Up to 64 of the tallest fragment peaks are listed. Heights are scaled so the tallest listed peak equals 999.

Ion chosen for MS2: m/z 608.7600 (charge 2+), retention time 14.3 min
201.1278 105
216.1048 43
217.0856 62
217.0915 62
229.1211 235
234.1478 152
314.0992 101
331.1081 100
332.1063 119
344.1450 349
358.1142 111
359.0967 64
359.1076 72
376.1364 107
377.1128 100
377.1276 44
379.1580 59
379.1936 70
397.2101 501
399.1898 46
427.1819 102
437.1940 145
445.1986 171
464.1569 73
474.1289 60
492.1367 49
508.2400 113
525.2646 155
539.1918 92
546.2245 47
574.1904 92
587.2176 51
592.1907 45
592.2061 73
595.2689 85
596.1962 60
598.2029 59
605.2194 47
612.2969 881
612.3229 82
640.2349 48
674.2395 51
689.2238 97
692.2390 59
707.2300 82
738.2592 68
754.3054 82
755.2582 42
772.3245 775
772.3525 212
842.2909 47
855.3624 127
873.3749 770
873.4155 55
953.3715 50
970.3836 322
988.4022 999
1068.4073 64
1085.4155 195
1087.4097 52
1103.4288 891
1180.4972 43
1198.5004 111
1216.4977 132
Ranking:
1. LDDTC[Carbamidomethyl]SQYSK (99%)
Precursor error: -1.9 ppm
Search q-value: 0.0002
What each peak is: b2+ 229.12, y2+ 234.15, internal DDT-H2O 314.10, internal DDT 332.11, b3+ 344.15, internal DTC[Carbamidomethyl] 377.11, internal SQY 379.16, y3-H2O+ 379.19, y3+ 397.21, b4-H2O+ 427.18, y7++ 437.19, b4+ 445.20, internal DDTC[Carbamidomethyl] 492.14, y4-NH3+ 508.24, y4+ 525.26, internal C[Carbamidomethyl]SQY 539.19, b5-H2O+ 587.22, y5-NH3+ 595.27, b5+ 605.22, y5+ 612.30, b6-H2O+ 674.24, y6-H2O+ 754.31, y6+ 772.32, y7-H2O+ 855.36, y7+ 873.37, y8-H2O+ 970.38, y8+ 988.40, y9-H2O+ 1085.42, y9+ 1103.43

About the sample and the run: Experimental condition: extract: PBS wash with protease inhibitors. Protease for the digest: trypsin. The measurements were made on timsTOF Pro.